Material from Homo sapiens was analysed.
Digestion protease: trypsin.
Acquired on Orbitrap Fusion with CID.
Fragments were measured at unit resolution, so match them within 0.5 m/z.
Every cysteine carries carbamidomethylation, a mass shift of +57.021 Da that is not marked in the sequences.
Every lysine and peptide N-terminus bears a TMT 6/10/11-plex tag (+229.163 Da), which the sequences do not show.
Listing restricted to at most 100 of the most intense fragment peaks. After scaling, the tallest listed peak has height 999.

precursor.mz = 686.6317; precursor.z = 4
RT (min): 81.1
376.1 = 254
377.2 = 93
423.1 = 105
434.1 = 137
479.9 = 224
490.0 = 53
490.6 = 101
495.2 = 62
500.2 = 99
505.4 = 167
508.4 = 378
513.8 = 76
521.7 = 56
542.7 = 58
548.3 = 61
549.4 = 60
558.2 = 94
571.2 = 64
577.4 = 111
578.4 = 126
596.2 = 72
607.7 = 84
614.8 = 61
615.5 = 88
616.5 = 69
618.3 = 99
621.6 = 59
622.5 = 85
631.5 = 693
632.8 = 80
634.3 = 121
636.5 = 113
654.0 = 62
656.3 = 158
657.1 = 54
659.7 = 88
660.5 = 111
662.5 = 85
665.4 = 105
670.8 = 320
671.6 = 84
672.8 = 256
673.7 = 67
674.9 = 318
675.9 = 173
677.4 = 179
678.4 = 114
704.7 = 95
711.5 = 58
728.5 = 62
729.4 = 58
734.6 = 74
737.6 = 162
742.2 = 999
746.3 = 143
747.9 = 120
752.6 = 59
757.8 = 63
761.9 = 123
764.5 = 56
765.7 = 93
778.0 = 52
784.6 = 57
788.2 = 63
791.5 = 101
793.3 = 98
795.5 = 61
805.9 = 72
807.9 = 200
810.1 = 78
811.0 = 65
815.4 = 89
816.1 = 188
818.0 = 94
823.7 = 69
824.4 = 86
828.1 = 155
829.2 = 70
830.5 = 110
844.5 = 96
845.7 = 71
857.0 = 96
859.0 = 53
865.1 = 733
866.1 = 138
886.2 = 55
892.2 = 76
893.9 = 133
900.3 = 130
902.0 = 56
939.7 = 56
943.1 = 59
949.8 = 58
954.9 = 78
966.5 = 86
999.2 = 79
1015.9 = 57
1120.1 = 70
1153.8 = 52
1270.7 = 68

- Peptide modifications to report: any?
  The answer is no.

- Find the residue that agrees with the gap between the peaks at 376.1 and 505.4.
  The match is glutamate (E): gap 129.3, residue mass 129.0.

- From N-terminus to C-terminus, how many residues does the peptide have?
  It contains 20 residues.

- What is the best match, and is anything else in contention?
  * LAELPCLEDLVFVGNPLEEK, probability 99%

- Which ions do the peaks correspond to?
  376.1 → y1
377.2 → y1 iso1
479.9 → y6^2
505.4 → y2
508.4 → y7^2
631.5 → y9^2
634.3 → y3
656.3 → b4
737.6 → y11^2
742.2 → b11^2
815.4 → b12^2
844.5 → y5
865.1 → b13^2
999.2 → b16^2
1120.1 → b18^2
1270.7 → b9

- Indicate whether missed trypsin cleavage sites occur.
  No missed sites.

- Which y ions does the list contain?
  y1, y2, y3, y5, y6, y7, y9 and y11.

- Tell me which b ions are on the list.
  b4, b9, b11, b12, b13, b16 and b18.

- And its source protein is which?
  Dynein axonemal light chain 1 (DNAL1, Q4LDG9), residues 136 to 155.